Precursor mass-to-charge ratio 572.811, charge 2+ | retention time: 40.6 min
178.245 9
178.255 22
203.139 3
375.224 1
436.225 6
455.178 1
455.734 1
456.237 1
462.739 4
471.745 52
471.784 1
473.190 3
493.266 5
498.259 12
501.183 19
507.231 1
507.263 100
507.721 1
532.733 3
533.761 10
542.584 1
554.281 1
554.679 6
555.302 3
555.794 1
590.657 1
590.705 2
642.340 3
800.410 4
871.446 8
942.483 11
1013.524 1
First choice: M(ox)PRQLSAAAAL 99%
Mods: oxidation on M1; Theoretical neutral mass: 1143.6070 Da; Share of listed intensity explained: 68%; Backbone bonds with an ion: 5 of 10; Organism: Homo sapiens; Observed mass: 1143.607 Da; Order taken from the database: M1-L5, S6-A7
Peak assignments: 507.263 -> b10++, 471.745 -> b9++, 498.259 -> b10-H2O++, 942.483 -> b9, 871.446 -> b8, 436.225 -> b8++, 462.739 -> b9-H2O++, 800.410 -> b7, 642.340 -> b5, 203.139 -> y2, 1013.524 -> b10

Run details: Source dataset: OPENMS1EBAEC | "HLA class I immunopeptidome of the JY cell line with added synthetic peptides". The sample material stems from Homo sapiens. Sample conditions: strain: JY cell line. Enzyme field: none; sample not digested. Fragmentation type: CID.